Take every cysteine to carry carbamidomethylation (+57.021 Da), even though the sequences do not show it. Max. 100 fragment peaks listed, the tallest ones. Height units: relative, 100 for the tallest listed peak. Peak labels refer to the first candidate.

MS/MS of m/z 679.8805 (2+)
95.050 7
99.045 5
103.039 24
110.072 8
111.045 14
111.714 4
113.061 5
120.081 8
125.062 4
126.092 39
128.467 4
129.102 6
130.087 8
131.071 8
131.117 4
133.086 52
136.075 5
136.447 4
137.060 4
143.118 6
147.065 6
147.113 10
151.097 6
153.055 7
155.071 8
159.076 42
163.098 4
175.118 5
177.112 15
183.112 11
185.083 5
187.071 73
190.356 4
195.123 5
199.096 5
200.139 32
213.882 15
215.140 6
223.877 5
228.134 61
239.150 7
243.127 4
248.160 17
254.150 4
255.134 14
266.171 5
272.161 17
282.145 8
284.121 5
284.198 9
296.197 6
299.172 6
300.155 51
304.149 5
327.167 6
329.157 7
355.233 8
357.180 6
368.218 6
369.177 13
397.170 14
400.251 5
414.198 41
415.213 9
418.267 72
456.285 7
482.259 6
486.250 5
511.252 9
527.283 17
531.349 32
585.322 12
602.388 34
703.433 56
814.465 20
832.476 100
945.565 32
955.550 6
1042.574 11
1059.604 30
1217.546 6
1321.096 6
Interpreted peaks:
ion	m/z
immonium K(ac)-NH3	126.09
y1-H2O	129.10
y1-NH3	130.09
immonium K(ac)	143.12
y1	147.11
a2	159.08
b2	187.07
int LN-CO	200.14
int LN	228.13
y2	248.16
a3	272.16
b3-H2O	282.15
int IK[Acetyl]	284.20
int ALN	299.17
b3	300.16
int AIK[Acetyl]	355.23
b4-NH3	397.17
y3-H2O	400.25
b4	414.20
y3	418.27
b5	527.28
y4	531.35
y5	602.39
y6	703.43
y7-H2O	814.47
y7	832.48
y8	945.57
y9-NH3	1042.57
y9	1059.60
Best match: DALNIETAIK[Acetyl]TK [0.99]
Calculated mass: 1357.7453 Da
Backbone bonds with an ion: 10 of 11
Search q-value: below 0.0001
Precursor neutral mass: 1357.746 Da

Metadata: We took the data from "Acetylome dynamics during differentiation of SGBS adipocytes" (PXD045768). Species of origin: Homo sapiens. The digest was prepared with trypsin. The data come from Q Exactive HF.